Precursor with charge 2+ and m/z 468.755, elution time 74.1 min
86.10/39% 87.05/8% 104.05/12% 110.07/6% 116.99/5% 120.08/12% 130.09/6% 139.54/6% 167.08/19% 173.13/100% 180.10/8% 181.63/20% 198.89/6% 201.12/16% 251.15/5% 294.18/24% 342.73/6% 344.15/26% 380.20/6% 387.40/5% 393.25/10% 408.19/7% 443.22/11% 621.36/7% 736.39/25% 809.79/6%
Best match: SLDDIVFK
Assignment confidence: firm, 98%
Lower-ranked matches: nothing close
Mods: none
Formula: C43H69N9O14
Theoretical neutral mass: 935.4964 Da
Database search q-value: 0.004
Measured neutral mass: 935.495 Da
Cleavage: one end was not made by the enzyme
Labelled peaks: 294.18 is y2 +FK, 393.25 is y3 +V, 621.36 is y5 +DI, 736.39 is y6 +D, 201.12 is b2 +SL, 130.09 is y1-NH3, 173.13 is a2, 344.15 is int. LDD, 443.22 is int. DDIV, 86.10 is imm. L/I, 120.08 is imm. F

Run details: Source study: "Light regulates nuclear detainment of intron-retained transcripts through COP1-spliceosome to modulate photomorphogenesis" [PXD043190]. Species of origin: Arabidopsis thaliana. Sample conditions: genotype: DCS2 overexpression (YFP tag); treatment: immunoprecipitation bait DCS2 (YFP tag). The protein sample was treated with trypsin for digestion. MS2 spectra: HCD, acquired on Orbitrap Fusion.